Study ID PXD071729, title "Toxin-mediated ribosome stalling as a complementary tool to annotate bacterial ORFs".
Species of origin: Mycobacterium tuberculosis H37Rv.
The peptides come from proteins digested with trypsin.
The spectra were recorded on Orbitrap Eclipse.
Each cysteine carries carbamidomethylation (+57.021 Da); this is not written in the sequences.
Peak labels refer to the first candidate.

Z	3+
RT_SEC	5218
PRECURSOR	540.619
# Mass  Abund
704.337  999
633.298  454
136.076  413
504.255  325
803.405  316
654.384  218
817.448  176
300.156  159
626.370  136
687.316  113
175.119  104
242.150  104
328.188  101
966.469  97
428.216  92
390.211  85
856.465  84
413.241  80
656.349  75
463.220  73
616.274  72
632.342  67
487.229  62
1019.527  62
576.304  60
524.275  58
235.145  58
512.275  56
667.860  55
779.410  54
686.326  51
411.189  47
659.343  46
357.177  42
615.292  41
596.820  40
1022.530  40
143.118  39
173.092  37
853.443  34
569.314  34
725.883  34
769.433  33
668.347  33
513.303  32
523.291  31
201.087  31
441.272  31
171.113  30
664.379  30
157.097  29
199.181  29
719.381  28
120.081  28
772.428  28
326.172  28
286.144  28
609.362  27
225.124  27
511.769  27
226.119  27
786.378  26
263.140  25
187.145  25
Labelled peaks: 704.337 (y6); 633.298 (y5); 136.076 (imm(Y)); 504.255 (y4); 803.405 (y7); 654.384 (b6); 817.448 (b7); 300.156 (int(IDA)); 175.119 (y1); 242.150 (b2); 966.469 (y8); 428.216 (int(QIDA)); 390.211 (y3); 413.241 (int(IDAL)); 463.220 (int(DALY)); 616.274 (y5-NH3); 487.229 (y4-NH3); 524.275 (b5-NH3); 235.145 (int(YV-CO)); 686.326 (y6-H2O); 357.177 (int(QID)); 615.292 (y5-H2O); 143.118 (int(VA-CO)); 173.092 (int(AE-CO)); 523.291 (b5-H2O); 201.087 (int(AE)); 171.113 (int(VA)); 225.124 (b2-NH3); 786.378 (y7-NH3); 263.140 (int(YV))
Peptide call: IQIDALYVAENSQR
Conf.: 0.98
Modified residues: none | Calculated monoisotopic mass: 1618.8315 Da | Intensity explained: 73% | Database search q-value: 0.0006 | Source protein: Probable N-acetyltransferase Rv2775 (Rv2775, O33317) | Protein's organism: Mycobacterium tuberculosis | Observed mass: 1618.835 Da